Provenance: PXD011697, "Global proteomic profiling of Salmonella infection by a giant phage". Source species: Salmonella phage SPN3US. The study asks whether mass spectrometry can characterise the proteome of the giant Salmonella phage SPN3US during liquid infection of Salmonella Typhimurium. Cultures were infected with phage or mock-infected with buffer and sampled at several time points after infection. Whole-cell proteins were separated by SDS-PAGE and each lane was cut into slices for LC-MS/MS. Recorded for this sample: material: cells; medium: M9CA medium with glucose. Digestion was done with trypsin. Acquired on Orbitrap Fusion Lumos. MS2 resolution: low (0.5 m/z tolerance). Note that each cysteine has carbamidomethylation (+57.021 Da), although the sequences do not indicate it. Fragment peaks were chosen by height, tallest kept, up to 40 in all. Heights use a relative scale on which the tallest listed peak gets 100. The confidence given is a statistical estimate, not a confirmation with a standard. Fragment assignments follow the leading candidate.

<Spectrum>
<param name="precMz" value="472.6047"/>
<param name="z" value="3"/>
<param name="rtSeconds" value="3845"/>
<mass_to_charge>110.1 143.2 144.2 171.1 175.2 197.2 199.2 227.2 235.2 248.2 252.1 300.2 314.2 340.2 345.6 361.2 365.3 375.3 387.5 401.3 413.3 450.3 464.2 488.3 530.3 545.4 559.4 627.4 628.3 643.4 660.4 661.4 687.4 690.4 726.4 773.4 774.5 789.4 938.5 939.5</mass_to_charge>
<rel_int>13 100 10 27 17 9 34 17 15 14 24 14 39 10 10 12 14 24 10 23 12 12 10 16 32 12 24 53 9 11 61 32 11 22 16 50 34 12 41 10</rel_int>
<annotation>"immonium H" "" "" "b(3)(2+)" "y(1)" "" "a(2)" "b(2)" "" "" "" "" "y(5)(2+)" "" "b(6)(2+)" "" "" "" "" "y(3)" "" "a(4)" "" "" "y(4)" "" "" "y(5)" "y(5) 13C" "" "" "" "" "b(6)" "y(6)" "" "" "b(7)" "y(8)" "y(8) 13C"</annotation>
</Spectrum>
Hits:
* LLNHPDVPELIR 99%
Formula: C64H106N18O18; Share of listed intensity explained: 42%; Backbone bonds with an ion: 8 of 11; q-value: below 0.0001; Measured neutral mass: 1414.792 Da